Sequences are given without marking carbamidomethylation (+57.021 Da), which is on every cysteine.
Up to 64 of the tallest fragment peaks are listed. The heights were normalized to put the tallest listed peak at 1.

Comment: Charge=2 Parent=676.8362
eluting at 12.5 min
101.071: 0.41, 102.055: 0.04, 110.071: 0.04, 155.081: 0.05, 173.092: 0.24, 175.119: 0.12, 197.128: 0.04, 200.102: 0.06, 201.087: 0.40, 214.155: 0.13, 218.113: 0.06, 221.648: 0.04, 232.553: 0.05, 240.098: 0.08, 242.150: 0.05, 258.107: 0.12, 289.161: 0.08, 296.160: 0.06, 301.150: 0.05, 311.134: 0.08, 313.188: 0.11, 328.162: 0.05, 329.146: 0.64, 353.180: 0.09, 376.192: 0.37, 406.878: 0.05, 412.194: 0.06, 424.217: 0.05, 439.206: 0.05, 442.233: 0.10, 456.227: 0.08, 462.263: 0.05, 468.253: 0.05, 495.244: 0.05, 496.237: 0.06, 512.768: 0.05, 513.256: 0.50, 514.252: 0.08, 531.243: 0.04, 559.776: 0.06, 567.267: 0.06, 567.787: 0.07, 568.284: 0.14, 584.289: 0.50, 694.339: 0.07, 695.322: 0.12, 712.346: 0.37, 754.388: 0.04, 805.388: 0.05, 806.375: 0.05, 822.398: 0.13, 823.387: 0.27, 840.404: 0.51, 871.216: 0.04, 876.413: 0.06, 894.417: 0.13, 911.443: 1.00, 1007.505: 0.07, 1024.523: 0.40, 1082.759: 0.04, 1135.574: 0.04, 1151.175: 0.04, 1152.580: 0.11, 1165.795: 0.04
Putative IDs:
#1 AEQLAQQAHSNR (prob. 99%)
Mods: none
Mass error: -1.1 ppm
Backbone bonds with an ion: 10 of 11
Precursor neutral mass: 1351.658 Da
Annotated peaks:
101.071,immonium Q
102.055,immonium E
110.071,immonium H
173.092,a2
175.119,y1
200.102,internal AQ
201.087,b2
214.155,internal QL-28
240.098,internal EQ-18
242.150,internal QL
258.107,internal EQ
289.161,y2
301.150,a3
311.134,b3-18
313.188,internal QLA
328.162,internal AQQ
329.146,b3
376.192,y3
412.194,y7-17(2+)
424.217,b4-18
442.233,b4
456.227,y8(2+)
495.244,y4-18
496.237,b5-17
512.768,y9(2+)
513.256,y4
567.267,y5-17
567.787,y10-18(2+)
568.284,y10-17(2+)
584.289,y5
694.339,y6-18
695.322,y6-17
712.346,y6
822.398,b8-18
823.387,b8-17
840.404,y7
894.417,y8-17
911.443,y8
1007.505,y9-17
1024.523,y9
1135.574,y10-17
1152.580,y10

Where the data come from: Recorded for this sample: run type: standard. Fragmentation used: HCD. The sample consists of synthetic peptides.